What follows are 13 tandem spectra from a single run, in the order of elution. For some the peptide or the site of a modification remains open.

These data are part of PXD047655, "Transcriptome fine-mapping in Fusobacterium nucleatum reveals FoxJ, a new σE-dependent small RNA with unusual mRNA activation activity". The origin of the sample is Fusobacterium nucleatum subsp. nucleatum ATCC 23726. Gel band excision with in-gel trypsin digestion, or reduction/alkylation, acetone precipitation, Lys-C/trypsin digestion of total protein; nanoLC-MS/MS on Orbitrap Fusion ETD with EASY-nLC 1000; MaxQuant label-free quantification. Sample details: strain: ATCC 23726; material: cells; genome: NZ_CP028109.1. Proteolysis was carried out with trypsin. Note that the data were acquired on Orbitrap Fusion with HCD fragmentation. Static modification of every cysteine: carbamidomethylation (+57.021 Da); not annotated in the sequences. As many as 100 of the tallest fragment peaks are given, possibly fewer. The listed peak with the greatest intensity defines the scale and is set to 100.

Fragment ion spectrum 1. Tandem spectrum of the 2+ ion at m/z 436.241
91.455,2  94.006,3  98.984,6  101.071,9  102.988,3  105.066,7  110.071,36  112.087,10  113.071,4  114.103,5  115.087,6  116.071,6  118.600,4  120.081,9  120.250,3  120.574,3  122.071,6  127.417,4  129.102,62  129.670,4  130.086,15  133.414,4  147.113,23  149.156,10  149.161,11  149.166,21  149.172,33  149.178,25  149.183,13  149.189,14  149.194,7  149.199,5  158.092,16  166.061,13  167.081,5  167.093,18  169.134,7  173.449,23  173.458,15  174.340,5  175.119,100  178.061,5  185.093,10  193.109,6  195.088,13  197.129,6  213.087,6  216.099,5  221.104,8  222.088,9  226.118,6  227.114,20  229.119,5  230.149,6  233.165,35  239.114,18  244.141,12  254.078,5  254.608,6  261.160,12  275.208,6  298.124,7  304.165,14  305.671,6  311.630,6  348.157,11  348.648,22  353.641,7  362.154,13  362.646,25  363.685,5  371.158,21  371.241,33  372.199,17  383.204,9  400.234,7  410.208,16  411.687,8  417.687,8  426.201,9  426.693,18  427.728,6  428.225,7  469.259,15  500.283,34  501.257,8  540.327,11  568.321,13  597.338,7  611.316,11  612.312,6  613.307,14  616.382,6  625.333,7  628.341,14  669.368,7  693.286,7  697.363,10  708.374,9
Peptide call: SRQPVER [very likely]
Calculated monoisotopic mass: 870.4672 Da; Matched intensity: 25%; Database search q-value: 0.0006; From protein: Putative glutaconyl-CoA decarboxylase subunit gamma (HMPREF0397_0762, D5RC27); Measured neutral mass: 870.467 Da
What each peak is: [(101.07, "imm(Q)"), (112.09, "imm(R-NH3)"), (158.09, "y1-NH3"), (175.12, "y1"), (227.11, "b2-NH3"), (244.14, "b2"), (304.17, "y2"), (305.67, "y5-H2O^2"), (372.20, "b3"), (427.73, "precursor-NH3^2"), (500.28, "y4"), (540.33, "a5"), (568.32, "b5"), (611.32, "y5-NH3"), (628.34, "y5"), (669.37, "a6"), (697.36, "b6")]

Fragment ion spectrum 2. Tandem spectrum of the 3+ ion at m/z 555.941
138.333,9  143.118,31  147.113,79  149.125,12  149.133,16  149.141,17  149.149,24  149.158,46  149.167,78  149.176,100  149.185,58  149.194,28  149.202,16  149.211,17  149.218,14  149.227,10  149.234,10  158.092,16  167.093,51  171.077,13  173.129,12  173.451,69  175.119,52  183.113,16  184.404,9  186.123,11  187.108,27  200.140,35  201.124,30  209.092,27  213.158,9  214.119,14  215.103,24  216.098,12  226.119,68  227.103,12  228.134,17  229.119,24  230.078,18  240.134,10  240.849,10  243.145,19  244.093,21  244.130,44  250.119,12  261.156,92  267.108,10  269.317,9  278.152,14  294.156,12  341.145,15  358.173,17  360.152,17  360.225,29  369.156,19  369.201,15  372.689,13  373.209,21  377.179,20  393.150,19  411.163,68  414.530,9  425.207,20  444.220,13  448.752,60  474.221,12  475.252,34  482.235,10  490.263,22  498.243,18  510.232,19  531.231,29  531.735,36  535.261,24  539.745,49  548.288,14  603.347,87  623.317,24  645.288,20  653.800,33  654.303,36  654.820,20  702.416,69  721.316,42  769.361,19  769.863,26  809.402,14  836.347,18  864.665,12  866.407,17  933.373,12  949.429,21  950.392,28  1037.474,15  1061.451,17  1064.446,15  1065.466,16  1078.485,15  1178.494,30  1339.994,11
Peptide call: KNDYK[Methyl]DANDIDVNK [likely]; alternatively KNDYKD[Methyl]ANDIDVNK [long shot]
The doubt is over which residue is modified.
Measured neutral mass: 1664.801 Da
What each peak is for the first candidate: [(147.11, "y1"), (171.08, "b3-NH3^2"), (226.12, "b2-NH3"), (243.15, "b2"), (244.13, "y2-NH3"), (261.16, "y2"), (341.15, "b3-NH3"), (358.17, "b3"), (360.23, "y3"), (425.21, "b7^2"), (475.25, "y4"), (482.24, "b8^2"), (531.23, "b9-NH3^2"), (531.74, "b9-NH3^2 13C"), (539.75, "b9^2"), (645.29, "b11-NH3^2"), (653.80, "b11^2"), (654.30, "b11^2 13C"), (654.82, "y11^2"), (769.36, "y13^2"), (769.86, "y13^2 13C"), (1061.45, "b9-NH3"), (1078.49, "b9")]

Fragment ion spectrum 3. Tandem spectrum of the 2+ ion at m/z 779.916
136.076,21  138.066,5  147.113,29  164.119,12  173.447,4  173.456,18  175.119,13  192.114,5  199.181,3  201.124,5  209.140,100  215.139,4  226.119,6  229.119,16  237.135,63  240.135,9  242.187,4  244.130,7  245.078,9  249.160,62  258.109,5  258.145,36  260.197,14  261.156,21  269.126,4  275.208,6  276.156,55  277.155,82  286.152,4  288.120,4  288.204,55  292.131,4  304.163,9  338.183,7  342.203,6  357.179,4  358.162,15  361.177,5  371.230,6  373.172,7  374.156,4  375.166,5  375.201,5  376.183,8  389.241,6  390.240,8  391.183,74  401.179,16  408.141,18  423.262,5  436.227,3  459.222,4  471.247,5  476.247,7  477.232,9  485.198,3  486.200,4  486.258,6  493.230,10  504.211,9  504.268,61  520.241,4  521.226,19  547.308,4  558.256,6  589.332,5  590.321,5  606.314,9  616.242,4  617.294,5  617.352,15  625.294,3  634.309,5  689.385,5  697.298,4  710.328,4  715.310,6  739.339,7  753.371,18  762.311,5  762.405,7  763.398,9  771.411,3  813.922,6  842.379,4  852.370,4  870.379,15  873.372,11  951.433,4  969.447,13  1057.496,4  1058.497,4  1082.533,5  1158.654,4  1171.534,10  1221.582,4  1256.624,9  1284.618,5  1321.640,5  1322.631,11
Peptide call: unidentified
Measured neutral mass: 1557.817 Da

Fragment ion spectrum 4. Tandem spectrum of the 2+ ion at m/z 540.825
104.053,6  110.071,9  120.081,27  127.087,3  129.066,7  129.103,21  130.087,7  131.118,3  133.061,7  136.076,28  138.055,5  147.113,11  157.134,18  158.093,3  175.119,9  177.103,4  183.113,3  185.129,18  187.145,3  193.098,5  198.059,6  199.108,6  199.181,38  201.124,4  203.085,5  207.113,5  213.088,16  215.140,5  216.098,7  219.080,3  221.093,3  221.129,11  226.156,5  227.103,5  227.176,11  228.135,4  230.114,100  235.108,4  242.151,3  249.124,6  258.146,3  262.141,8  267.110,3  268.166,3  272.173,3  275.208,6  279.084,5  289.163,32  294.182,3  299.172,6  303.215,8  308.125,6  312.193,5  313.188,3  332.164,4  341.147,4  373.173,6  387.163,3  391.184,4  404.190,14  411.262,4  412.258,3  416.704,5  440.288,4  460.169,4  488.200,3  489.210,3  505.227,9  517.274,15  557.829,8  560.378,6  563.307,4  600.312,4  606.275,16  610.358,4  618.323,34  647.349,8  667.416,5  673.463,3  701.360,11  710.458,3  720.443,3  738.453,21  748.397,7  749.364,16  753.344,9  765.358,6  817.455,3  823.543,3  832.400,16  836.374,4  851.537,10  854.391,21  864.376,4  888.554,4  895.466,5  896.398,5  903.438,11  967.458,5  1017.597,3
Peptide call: KPTIVQAIPN [near certain]
Calculated monoisotopic mass: 1079.6339 Da; Matched intensity: 20%; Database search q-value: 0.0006; From protein: Autotransporter beta-domain protein (HMPREF0397_1283, D5RDJ8); Measured neutral mass: 1079.635 Da
What each peak is: [(133.06, "y1"), (213.09, "y2-NH3"), (226.16, "b2"), (230.11, "y2"), (440.29, "b4"), (667.42, "b6"), (710.46, "a7"), (720.44, "b7-H2O"), (738.45, "b7"), (823.54, "a8"), (851.54, "b8")]

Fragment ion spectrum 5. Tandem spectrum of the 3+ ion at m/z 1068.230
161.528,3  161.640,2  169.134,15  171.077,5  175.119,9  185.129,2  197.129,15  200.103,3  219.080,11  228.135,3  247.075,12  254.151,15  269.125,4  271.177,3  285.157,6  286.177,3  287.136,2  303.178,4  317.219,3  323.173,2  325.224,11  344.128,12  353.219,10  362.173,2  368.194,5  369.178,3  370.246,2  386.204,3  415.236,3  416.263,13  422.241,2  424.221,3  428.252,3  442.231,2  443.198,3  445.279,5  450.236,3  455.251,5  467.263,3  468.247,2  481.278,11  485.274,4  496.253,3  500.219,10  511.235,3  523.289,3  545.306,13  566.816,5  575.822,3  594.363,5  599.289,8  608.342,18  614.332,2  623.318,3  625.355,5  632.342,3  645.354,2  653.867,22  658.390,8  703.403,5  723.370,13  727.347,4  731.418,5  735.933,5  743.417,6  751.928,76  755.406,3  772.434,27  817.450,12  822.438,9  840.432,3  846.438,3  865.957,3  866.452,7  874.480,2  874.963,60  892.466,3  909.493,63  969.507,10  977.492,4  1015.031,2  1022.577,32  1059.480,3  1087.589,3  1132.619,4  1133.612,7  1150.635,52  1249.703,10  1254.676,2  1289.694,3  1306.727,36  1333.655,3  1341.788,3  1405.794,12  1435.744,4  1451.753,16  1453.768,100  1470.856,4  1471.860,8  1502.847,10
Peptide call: KENLSYIALNNGIFNLDSLELEPHSKDK via the M+1 peak [long shot]
Measured neutral mass: 3201.668 Da (M+1 peak)
What each peak is: [(368.19, "b6^2"), (467.26, "b4-H2O"), (468.25, "b4-NH3"), (485.27, "b4"), (614.33, "y5"), (840.43, "y7"), (846.44, "b15^2")]

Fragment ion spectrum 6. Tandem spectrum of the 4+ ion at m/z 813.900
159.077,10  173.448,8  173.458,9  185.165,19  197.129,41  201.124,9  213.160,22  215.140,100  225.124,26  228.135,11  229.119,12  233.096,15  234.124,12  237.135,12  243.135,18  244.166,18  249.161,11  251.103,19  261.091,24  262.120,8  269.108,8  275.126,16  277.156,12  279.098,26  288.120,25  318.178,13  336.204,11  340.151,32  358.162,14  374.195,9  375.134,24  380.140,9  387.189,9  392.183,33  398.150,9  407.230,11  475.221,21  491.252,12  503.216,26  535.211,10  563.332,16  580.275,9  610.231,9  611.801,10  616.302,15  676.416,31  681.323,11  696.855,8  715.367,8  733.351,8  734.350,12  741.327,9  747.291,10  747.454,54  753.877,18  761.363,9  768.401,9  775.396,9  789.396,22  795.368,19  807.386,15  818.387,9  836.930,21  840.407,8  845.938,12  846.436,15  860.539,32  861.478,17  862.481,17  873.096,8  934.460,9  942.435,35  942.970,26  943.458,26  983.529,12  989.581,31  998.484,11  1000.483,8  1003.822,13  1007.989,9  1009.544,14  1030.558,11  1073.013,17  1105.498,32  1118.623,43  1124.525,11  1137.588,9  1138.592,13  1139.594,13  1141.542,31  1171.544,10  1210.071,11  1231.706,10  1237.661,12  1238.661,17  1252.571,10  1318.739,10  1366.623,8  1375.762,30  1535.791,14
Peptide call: ELDYLVVHHMEPDHCGSIEELALRYPK via the M+2 peak [near certain]
Calculated monoisotopic mass: 3249.5587 Da; Matched intensity: 60%; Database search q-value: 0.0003; From protein: Metallo-beta-lactamase domain protein (HMPREF0397_1186, D5RDA1); Measured neutral mass: 3251.571 Da (M+2 peak)
What each peak is: [(185.17, "int(LV-CO)"), (201.12, "int(SI)"), (213.16, "int(LV)"), (215.14, "a2"), (225.12, "b2-H2O"), (229.12, "int(LD)"), (233.10, "int(ME-CO)"), (237.14, "int(VH)"), (243.14, "b2"), (244.17, "y2"), (249.16, "int(YL-CO)"), (251.10, "int(DY-CO)"), (261.09, "int(ME)"), (269.11, "int(HM)"), (275.13, "int(HH)"), (277.16, "int(YL)"), (279.10, "int(DY)"), (336.20, "int(VVH)"), (340.15, "b3-H2O"), (358.16, "b3"), (374.20, "int(VHH)"), (380.14, "int(HME-H2O)"), (387.19, "int(GSIE)"), (392.18, "int(LDY)"), (398.15, "int(HME)"), (407.23, "y3"), (491.25, "int(DYLV)"), (503.22, "b4-H2O"), (535.21, "int(HHME)"), (563.33, "y4"), (616.30, "b5-H2O"), (676.42, "y5"), (715.37, "b6-H2O"), (747.45, "y6"), (761.36, "y19^3"), (768.40, "y13^2"), (836.93, "y14^2"), (860.54, "y7"), (873.10, "y22^3"), (934.46, "y16-NH3^2"), (942.97, "y16^2"), (989.58, "y8"), (998.48, "y17-H2O^2"), (1073.01, "y18^2"), (1118.62, "y9"), (1141.54, "y19^2"), (1210.07, "y20^2"), (1231.71, "y10"), (1252.57, "b21^2"), (1318.74, "y11"), (1375.76, "y12"), (1535.79, "y13")]

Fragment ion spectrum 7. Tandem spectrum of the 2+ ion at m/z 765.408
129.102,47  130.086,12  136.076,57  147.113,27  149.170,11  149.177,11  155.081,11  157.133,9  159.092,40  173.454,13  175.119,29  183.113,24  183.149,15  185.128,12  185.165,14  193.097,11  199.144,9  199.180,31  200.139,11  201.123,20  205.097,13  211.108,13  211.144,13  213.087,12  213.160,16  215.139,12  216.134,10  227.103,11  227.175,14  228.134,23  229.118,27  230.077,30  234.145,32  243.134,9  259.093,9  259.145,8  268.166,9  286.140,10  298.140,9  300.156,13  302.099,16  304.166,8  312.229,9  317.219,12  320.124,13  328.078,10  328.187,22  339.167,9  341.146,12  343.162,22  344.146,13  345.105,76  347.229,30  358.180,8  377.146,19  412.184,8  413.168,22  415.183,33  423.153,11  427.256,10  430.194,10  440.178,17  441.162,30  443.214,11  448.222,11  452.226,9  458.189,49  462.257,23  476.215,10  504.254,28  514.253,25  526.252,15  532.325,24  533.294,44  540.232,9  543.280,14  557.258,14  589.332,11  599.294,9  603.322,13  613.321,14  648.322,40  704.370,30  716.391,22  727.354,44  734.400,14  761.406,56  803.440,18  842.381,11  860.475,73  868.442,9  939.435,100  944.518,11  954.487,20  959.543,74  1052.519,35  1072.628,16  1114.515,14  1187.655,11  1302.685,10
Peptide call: INN[Deamidated]DIVVLDADLSK [very likely]; alternatively IN[Deamidated]NDIVVLDADLSK [long shot]
The doubt is over which residue is modified.
Calculated monoisotopic mass: 1528.7985 Da; Matched intensity: 43%; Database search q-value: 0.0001; From protein: Transketolase, pyridine binding domain protein (tkt2, D5RFZ1); Measured neutral mass: 1528.801 Da
What each peak is for the first candidate: [(129.10, "y1-H2O"), (130.09, "y1-NH3"), (147.11, "y1"), (200.14, "a2"), (211.11, "b2-NH3"), (216.13, "y2-H2O"), (228.13, "b2"), (234.15, "y2"), (300.16, "int(LDA)"), (302.10, "int(DAD)"), (312.23, "int(IVV)"), (328.19, "int(DIV)"), (343.16, "b3"), (344.15, "int(N[Deamidated]DI)"), (345.11, "int(NN[Deamidated]D)"), (347.23, "y3"), (415.18, "int(LDAD)"), (427.26, "int(DIVV)"), (430.19, "a4"), (440.18, "b4-H2O"), (441.16, "b4-NH3"), (443.21, "int(N[Deamidated]DIV)"), (458.19, "b4"), (462.26, "y4"), (533.29, "y5"), (648.32, "y6"), (761.41, "y7"), (860.48, "y8"), (959.54, "y9"), (1072.63, "y10"), (1187.66, "y11"), (1302.69, "y12")]

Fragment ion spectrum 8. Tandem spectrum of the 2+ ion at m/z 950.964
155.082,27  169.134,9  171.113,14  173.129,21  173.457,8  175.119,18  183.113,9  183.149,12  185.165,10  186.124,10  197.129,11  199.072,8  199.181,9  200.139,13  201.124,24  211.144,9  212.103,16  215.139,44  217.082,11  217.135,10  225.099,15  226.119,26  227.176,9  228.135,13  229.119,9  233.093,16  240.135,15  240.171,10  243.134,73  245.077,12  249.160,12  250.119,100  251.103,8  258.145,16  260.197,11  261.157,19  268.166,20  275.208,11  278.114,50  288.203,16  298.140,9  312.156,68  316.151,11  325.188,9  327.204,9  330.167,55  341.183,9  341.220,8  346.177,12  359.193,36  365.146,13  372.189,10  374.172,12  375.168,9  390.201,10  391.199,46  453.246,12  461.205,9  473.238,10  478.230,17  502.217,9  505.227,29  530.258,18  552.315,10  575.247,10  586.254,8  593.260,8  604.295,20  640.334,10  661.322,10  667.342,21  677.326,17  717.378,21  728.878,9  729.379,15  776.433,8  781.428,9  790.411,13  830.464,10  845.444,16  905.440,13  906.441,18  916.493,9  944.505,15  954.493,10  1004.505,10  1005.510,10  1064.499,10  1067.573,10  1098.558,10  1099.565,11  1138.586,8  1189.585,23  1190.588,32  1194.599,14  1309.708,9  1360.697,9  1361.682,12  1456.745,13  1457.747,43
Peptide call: NYLSDISYNILVDENK via the M+1 peak [very likely]
Calculated monoisotopic mass: 1898.9262 Da; Matched intensity: 26%; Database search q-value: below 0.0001; From protein: YheO-like protein (HMPREF0397_1801, D5RF16); Measured neutral mass: 1899.913 Da (M+1 peak)
What each peak is: [(250.12, "a2"), (261.16, "y2"), (278.11, "b2"), (298.14, "int(LSD-H2O)"), (316.15, "int(LSD)"), (341.22, "int(NIL)"), (365.15, "int(SYN)"), (372.19, "y3-H2O"), (374.17, "b3-NH3"), (390.20, "y3"), (391.20, "b3"), (461.21, "b4-NH3"), (478.23, "b4"), (505.23, "y4"), (575.25, "b5-H2O"), (593.26, "b5"), (604.30, "y5"), (717.38, "y6"), (830.46, "y7"), (944.51, "y8"), (1194.60, "y10")]

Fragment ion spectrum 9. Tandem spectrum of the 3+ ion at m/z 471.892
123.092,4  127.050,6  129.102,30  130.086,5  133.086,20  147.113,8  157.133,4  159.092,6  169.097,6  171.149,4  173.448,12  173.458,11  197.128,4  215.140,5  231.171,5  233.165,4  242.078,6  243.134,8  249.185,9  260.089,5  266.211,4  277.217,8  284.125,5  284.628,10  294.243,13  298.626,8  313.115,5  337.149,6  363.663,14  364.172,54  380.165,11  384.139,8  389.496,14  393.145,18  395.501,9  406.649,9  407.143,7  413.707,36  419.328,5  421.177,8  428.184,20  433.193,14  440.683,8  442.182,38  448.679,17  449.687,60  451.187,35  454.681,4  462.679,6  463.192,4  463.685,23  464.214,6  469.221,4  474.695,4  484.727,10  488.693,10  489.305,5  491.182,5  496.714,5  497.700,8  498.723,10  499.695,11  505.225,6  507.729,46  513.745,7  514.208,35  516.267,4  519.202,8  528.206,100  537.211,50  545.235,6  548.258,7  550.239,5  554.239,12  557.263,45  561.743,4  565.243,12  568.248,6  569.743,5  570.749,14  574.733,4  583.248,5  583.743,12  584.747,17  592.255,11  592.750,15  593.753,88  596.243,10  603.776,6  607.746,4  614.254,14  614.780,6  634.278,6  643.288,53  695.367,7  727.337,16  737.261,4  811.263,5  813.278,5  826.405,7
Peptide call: not identified
Measured neutral mass: 1412.654 Da

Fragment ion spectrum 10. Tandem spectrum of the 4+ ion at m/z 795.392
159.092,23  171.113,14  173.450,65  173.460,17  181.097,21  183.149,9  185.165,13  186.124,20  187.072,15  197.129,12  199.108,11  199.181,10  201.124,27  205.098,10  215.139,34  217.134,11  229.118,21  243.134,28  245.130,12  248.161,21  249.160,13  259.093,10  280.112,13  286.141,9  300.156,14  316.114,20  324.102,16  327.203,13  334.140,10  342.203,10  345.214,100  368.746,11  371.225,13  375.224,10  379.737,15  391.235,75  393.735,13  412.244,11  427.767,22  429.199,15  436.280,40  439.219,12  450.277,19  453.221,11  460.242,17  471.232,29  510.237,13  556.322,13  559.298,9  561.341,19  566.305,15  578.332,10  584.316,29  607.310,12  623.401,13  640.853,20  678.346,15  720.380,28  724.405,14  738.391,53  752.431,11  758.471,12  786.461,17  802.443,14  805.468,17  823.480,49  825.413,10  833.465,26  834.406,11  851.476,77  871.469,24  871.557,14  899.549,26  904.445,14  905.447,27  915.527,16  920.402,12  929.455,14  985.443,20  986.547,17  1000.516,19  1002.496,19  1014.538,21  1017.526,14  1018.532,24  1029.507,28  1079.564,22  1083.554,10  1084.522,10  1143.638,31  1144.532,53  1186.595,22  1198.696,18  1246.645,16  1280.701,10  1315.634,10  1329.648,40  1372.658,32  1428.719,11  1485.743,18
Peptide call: EANRIPGIYCFGEELVGKDGFFAFDPTK via the M+1 peak [very likely]; alternatively EANRIPGIYCFGDELIGKDGFFAFDPTK via the M+1 peak [long shot]
More than one peptide fits the precursor and some of the fragments.
Calculated monoisotopic mass: 3176.5277 Da; Matched intensity: 37%; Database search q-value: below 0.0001; From protein: arginase (cad, D5RE99); Measured neutral mass: 3177.539 Da (M+1 peak)
What each peak is for the first candidate: [(248.16, "y2"), (316.11, "int(GEE)"), (327.20, "y3-H2O"), (334.14, "int(FGE)"), (342.20, "int(ELV)"), (345.21, "y3"), (429.20, "int(GEEL)"), (453.22, "b4-H2O"), (460.24, "y4"), (471.23, "b4"), (556.32, "a5"), (566.31, "b5-H2O"), (584.32, "b5"), (607.31, "y5"), (678.35, "y6"), (720.38, "b7-H2O"), (738.39, "b7"), (823.48, "a8"), (825.41, "y7"), (833.47, "b8-H2O"), (851.48, "b8"), (986.55, "a9"), (1002.50, "y18^2"), (1014.54, "b9"), (1029.51, "y9"), (1144.53, "y10"), (1329.65, "y12"), (1428.72, "y13")]

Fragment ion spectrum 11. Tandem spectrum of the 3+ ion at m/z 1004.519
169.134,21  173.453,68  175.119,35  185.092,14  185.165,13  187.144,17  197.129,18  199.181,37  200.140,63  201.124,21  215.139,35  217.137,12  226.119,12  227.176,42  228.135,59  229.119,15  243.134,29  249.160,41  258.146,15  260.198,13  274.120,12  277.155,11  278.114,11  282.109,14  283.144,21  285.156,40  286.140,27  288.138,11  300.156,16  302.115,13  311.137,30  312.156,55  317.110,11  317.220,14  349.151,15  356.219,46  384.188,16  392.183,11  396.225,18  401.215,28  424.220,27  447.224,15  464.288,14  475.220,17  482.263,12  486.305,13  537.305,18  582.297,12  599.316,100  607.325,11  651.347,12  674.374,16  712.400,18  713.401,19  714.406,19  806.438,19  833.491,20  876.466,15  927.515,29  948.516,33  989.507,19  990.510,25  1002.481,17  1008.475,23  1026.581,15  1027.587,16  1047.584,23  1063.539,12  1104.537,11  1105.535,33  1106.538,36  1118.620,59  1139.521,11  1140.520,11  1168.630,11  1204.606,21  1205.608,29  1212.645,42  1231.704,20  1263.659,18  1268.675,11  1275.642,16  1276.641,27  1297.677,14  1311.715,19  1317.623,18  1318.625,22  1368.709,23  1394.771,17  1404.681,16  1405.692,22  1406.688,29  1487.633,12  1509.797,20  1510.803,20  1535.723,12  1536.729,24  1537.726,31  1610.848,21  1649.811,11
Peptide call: NIGMVFQN[Deamidated]YAIFPHLTVEQNVEFGLK via the M+2 peak [toss-up]; alternatively NIGMVFQ[Deamidated]NYAIFPHLTVEQNVEFGLK via the M+2 peak [long shot]; alternatively NIGMVFQNYAIFPHLTVEQNVEFGLK via the M+3 peak [long shot]
Either deamidation, or the instrument picked a heavier isotope.
Measured neutral mass: 3010.535 Da (M+2 peak)
What each peak is for the first candidate: [(200.14, "a2"), (228.14, "b2"), (260.20, "y2"), (285.16, "b3"), (317.22, "y3"), (464.29, "y4"), (806.44, "y7"), (1063.54, "y9"), (1139.52, "b10"), (1140.52, "b10 13C"), (1263.66, "y11"), (1297.68, "y22^2"), (1610.85, "y14")]

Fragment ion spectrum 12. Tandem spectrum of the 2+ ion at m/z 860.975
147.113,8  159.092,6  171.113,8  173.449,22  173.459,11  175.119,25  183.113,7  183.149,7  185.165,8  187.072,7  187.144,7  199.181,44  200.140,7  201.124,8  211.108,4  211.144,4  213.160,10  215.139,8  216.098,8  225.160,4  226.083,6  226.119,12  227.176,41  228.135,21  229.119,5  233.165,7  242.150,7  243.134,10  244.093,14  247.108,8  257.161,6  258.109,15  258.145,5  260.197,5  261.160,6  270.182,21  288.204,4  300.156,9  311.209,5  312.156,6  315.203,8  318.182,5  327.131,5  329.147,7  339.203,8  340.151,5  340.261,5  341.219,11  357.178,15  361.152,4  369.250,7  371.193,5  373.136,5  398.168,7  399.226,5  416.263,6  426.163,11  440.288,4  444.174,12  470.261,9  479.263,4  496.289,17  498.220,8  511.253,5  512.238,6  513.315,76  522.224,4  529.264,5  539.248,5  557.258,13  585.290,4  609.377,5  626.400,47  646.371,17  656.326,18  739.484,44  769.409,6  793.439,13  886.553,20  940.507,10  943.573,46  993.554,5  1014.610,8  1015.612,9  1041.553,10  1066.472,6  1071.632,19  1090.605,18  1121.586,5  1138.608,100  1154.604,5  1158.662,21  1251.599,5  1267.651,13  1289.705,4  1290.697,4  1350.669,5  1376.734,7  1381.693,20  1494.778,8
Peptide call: unassigned
Measured neutral mass: 1719.935 Da

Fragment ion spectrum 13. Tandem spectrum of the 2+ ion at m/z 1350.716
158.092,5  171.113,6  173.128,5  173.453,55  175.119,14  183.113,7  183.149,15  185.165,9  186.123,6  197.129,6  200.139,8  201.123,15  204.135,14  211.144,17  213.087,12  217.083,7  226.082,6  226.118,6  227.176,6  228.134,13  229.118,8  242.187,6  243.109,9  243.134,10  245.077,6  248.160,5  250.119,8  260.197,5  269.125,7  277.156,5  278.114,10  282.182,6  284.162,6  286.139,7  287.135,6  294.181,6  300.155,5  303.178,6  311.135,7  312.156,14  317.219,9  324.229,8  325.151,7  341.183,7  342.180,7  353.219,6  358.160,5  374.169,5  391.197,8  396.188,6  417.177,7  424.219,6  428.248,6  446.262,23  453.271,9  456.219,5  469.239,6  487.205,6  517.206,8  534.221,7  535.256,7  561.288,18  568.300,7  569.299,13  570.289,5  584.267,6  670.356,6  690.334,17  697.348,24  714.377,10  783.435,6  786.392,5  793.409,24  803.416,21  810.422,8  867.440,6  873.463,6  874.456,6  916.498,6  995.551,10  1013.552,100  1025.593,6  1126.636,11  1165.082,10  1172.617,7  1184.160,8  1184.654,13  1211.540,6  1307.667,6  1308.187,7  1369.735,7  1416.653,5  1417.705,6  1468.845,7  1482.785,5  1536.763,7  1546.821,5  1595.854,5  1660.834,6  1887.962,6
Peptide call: VLSTANQVNLNFN[Deamidated]SAIPILEDELGK [toss-up]; alternatively VLSTANQVNLN[Deamidated]FNSAIPILEDELGK [long shot]
The doubt is over which residue is modified.
From protein: Complement resistance protein TraT (HMPREF0397_0203, D5RAG8); Measured neutral mass: 2699.417 Da
What each peak is for the first candidate: [(185.17, "a2"), (186.12, "y2-H2O"), (204.14, "y2"), (269.13, "int(TAN-H2O)"), (282.18, "b3-H2O"), (287.14, "int(TAN)"), (300.16, "int(ELG)"), (317.22, "y3"), (324.23, "int(IPI)"), (342.18, "int(NQV)"), (358.16, "int(LED)"), (374.17, "int(STAN)"), (428.25, "y4-H2O"), (446.26, "y4"), (453.27, "int(PILE)"), (456.22, "int(NQVN)"), (487.21, "int(LEDE)"), (561.29, "y5"), (568.30, "int(PILED)"), (569.30, "b6-NH3"), (690.33, "y6"), (697.35, "b7-NH3"), (714.38, "b7"), (786.39, "y7-NH3"), (803.42, "y7"), (916.50, "y8"), (995.55, "y9-H2O"), (1013.55, "y9"), (1126.64, "y10"), (1660.83, "y15"), (1887.96, "y17")]